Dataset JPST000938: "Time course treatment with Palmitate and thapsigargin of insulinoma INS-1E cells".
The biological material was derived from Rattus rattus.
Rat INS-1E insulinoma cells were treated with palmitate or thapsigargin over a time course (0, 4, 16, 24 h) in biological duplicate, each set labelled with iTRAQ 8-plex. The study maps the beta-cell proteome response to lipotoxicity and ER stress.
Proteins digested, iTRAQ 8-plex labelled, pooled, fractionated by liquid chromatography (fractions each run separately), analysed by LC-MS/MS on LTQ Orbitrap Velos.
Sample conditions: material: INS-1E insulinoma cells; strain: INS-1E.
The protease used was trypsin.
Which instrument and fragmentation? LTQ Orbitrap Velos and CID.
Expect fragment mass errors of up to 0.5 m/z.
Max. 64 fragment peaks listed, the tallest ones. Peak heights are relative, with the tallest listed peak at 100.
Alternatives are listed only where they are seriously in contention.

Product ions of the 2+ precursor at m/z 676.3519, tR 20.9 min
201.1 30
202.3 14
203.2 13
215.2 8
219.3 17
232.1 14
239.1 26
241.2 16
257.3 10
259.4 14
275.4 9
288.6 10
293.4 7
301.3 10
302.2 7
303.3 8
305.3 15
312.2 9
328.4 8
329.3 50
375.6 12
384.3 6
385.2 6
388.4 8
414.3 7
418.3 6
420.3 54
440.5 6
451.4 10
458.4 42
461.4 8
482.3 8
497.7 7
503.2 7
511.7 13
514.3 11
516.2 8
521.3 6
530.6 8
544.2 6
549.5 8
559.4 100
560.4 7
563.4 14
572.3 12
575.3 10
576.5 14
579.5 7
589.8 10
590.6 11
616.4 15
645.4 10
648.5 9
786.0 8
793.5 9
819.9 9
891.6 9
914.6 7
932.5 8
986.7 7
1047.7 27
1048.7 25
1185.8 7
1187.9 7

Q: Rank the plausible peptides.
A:
1) [iTRAQ8plex]-DEEDTAVLR [90%]

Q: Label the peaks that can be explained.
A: b1 420.3, y4 458.4, a2 521.3, b2 549.5, y5 559.4, y5 M+1 560.4, b4 793.5, y8-H2O 914.6, y8 932.5

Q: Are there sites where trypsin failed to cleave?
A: Zero missed sites.

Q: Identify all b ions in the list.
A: b1, b2 and b4.

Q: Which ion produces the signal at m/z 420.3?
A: The peak at m/z 420.3 is assigned to b1, which represents the first residue (D), charge 1+.